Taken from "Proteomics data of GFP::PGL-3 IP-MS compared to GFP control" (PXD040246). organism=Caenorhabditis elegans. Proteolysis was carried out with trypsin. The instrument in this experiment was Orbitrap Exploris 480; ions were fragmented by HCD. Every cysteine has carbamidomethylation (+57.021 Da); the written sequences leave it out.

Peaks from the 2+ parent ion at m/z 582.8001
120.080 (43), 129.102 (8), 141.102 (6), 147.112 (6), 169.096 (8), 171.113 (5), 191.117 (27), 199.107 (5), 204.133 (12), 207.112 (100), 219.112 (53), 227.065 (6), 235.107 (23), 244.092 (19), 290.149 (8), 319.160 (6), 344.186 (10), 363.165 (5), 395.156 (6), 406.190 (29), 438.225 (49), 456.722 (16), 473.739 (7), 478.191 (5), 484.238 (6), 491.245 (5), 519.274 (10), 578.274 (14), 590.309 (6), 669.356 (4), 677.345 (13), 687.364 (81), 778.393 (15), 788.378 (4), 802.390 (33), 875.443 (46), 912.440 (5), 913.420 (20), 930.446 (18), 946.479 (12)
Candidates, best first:
- FAAPTVSTNEK [confident]
Modified residues: none
Molecular formula: C51H81N13O18
Calculated monoisotopic mass: 1163.5823 Da
Precursor error: +2.9 ppm
Share of listed intensity explained: 41%
Cleavages seen: 7 of 10
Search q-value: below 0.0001
Organism: Caenorhabditis elegans
Precursor neutral mass: 1163.586 Da
Order not fixed by the main ion series: F1-A2, T8-E10
Fragment annotation: 120.08 -> imm. F | 129.10 -> y1-18 | 147.11 -> y1 | 191.12 -> a2 | 219.11 -> b2 | 290.15 -> b3 | 438.23 -> y8^2 | 473.74 -> y9^2 | 491.25 -> y4 | 578.27 -> y5 | 677.35 -> y6 | 778.39 -> y7 | 875.44 -> y8 | 946.48 -> y9